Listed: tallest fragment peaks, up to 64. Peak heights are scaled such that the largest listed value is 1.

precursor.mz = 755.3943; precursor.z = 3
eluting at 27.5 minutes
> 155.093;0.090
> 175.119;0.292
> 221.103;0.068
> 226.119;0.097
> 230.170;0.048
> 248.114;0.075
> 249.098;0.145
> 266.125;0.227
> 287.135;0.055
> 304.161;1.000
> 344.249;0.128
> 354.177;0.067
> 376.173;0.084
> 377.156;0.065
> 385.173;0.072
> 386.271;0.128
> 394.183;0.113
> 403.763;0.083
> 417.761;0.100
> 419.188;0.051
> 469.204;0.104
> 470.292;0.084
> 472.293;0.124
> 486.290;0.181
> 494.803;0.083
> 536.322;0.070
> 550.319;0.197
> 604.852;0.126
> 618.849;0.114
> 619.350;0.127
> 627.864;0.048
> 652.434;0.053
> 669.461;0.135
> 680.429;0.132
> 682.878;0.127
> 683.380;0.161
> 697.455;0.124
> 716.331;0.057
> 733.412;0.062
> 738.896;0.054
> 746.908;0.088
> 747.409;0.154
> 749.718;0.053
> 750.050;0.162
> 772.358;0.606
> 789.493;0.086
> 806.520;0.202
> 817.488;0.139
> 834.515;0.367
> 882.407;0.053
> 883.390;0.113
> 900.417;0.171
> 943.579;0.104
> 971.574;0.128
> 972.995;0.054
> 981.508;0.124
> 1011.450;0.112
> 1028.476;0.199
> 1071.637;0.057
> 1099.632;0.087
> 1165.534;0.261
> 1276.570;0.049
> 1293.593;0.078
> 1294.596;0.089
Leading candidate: (tmt)-RTPLHHQHQQPQQDER
Confidence: 0.99
PTMs: a TMT 6/10/11-plex tag on the N-terminus
Molecular formula: C92[13C]4H151N34[15N]O29
Calculated monoisotopic mass: 2263.1521 Da
Mass error: +3.9 ppm
Intensity explained: 78%
Bond coverage: 11 of 15
Ion assignments:
| m/z | ion |
|---|---|
| 304.161 | y(2) |
| 772.358 | y(6) |
| 834.515 | b(5) |
| 175.119 | y(1) |
| 1165.534 | y(9) |
| 266.125 | int HQ |
| 806.520 | a(5) |
| 1028.476 | y(8) |
| 550.319 | b(7)++ |
| 486.290 | b(6)++ |
| 900.417 | y(7) |
| 683.380 | b(9)++ M+1 |
| 747.409 | b(10)++ M+1 |
| 817.488 | b(5)-NH3 |
| 669.461 | a(4) |
| 680.429 | b(4)-NH3 |
| 386.271 | b(1) |
| 971.574 | b(6) |
| 682.878 | b(9)++ |
| 619.350 | b(8)++ M+1 |
| 697.455 | b(4) |
| 618.849 | b(8)++ |
| 883.390 | y(7)-NH3 |
| 394.183 | int QHQ |
| 1011.450 | y(8)-NH3 |
| 469.204 | int PQQD |
| 943.579 | a(6) |
| 417.761 | b(5)++ |
| 226.119 | int QP |
| 1294.596 | y(10) M+1 |
| 746.908 | b(10)++ |
| 1099.632 | b(7) |
| 470.292 | b(2)-NH3 |
| 1293.593 | y(10) |
| 354.177 | int QQP |
| 1071.637 | a(7) |
| 287.135 | y(2)-NH3 |
| 749.718 | parent-NH3+++ |
| 882.407 | y(7)-H2O |
| 419.188 | y(3) |
| 1276.570 | y(10)-NH3 |
| 230.170 | tag ion |

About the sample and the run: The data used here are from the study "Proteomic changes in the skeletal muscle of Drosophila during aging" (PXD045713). Organism(s): Drosophila melanogaster. Sample conditions: run type: fraction series; strain: w1118; material: thorax (skeletal muscle), male; mixed conditions: age 1 week and 8 weeks; fraction: 10. Protein cleavage by trypsin. The instrument in this experiment was Orbitrap Fusion; ions were fragmented by HCD.